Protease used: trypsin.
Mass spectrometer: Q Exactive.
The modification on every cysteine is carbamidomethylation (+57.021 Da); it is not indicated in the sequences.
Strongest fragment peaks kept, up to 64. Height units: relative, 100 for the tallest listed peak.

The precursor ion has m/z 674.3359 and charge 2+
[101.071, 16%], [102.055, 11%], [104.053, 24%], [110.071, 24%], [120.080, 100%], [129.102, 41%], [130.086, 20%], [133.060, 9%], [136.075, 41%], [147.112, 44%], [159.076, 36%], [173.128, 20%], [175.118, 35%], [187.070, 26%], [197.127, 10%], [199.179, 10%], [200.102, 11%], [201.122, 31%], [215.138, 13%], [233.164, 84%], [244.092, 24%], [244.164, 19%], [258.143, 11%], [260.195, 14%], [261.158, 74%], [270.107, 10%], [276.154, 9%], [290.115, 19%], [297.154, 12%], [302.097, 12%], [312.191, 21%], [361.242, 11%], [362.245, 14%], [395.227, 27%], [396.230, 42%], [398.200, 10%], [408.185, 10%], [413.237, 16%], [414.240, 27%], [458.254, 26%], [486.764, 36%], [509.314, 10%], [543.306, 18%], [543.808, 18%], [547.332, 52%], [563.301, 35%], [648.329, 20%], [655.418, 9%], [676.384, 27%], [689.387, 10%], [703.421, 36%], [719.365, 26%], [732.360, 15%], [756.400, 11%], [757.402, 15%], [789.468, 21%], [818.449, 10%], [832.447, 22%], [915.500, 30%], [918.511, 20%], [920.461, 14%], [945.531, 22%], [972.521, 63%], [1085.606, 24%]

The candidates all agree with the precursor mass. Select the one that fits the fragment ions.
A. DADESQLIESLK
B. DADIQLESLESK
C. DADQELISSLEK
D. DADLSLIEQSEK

C fits best.

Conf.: high, 99%
Peak annotations: 147.112 y1, 129.102 y1-18, 159.076 a2, 563.301 y5, 676.384 y6, 458.254 y4-18, 187.070 b2, 789.468 y7, 918.511 y8, 130.086 y1-17, 101.071 Imm-Q, 302.097 b3, 102.055 Imm-E, 258.143 y2-18, 276.154 y2
Likely also present: FLIGPDGVPFKR (2+, m/z 673.39): 175.118 y1, 261.158 b2, 547.332 y4, 703.421 y6, 818.449 y7, 915.500 y8, 972.521 y9, 1085.606 y10